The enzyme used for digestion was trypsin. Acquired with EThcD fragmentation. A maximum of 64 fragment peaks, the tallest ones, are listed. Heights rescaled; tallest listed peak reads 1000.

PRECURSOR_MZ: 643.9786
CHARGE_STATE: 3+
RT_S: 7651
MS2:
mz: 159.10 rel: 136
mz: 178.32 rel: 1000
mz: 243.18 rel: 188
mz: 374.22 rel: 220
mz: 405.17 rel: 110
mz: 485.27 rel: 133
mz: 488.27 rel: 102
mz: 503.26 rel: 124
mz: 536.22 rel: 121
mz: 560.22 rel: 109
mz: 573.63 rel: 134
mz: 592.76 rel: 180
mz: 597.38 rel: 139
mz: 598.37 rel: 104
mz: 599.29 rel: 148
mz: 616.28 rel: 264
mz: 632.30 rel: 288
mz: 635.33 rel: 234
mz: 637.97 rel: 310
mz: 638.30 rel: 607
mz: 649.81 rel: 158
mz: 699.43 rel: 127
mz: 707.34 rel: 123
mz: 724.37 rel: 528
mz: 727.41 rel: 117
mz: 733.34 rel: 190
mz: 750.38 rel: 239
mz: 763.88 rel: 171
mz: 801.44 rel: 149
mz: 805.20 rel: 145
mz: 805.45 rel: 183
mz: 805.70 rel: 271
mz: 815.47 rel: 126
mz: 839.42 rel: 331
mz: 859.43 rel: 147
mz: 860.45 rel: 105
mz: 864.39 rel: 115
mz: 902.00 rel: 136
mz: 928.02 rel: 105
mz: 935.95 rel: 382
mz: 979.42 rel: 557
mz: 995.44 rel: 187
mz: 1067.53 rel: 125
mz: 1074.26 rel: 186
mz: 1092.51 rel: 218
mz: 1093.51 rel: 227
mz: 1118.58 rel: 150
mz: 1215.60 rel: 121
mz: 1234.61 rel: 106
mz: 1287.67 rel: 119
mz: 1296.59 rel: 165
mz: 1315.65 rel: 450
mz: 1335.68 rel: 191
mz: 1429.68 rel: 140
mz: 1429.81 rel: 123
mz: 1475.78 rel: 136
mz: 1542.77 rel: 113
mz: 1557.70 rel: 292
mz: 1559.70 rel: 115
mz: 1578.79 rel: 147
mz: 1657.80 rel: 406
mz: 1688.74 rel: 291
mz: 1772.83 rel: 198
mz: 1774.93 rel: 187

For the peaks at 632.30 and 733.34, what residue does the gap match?
gap=101.04; residue=threonine (T); residue mass=101.05

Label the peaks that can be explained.
638.30 = parent-NH3+++, 979.42 = z8, 1315.65 = c11, 1657.80 = c14, 839.42 = c7, 637.97 = parent-H2O+++, 1557.70 = z13, 1688.74 = z14, 632.30 = y5, 616.28 = z5, 635.33 = c5, 1093.51 = z9+H, 374.22 = c3, 1092.51 = z9, 1772.83 = c15, 733.34 = y6, 243.18 = c2, 995.44 = y8, 1296.59 = z11, 649.81 = b11++, 599.29 = b10++, 1429.68 = c12, 159.10 = z1, 1067.53 = c9, 864.39 = z7, 1542.77 = c13, 405.17 = y3, 488.27 = c4

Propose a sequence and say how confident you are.
KPMNFGFLDFTNLDDR
Probability: 99%